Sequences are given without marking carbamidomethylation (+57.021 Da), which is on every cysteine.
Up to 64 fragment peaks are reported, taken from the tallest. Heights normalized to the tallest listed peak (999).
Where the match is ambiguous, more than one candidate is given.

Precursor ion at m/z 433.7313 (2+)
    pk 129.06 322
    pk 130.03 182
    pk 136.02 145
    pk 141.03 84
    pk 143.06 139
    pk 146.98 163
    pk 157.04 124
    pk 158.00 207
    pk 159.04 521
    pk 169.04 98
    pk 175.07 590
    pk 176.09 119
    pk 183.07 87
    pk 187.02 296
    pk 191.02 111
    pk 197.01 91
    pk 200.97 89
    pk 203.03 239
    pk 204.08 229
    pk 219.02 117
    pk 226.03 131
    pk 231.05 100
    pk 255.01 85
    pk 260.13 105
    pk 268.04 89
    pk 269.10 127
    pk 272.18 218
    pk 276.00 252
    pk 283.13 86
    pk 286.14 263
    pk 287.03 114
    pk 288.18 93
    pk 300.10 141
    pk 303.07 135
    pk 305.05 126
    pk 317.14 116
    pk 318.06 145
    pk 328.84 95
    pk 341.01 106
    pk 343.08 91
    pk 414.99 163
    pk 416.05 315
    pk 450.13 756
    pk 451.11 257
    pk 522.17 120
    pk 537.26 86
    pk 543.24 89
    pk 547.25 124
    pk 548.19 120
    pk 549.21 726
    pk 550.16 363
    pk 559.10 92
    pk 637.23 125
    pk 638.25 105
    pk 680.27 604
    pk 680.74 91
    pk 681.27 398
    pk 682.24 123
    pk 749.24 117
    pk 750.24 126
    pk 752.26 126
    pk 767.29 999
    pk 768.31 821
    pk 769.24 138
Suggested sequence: VSMVFQR, 0.99
Modified residues: none
Calculated monoisotopic mass: 865.4480 Da
Matched intensity: 42%
Taxon: Trichodesmium erythraeum
Stretches of unproven order: none
What each peak is: 767.29 [y6] | 450.13 [y3] | 549.21 [y4] | 680.27 [y5] | 175.07 [y1] | 159.04 [a2] | 187.02 [b2] | 451.11 [y3 13C] | 158.00 [y1-17] | 318.06 [b3] | 300.10 [b3-18] | 303.07 [y2] | 750.24 [y6-17] | 157.04 [y1-18] | 169.04 [b2-18]

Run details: Organism: Trichodesmium erythraeum IMS101. The sample: strain: IMS101. Proteins were proteolysed with trypsin. MS used: Orbitrap Fusion. Fragment tolerance: 0.5 m/z.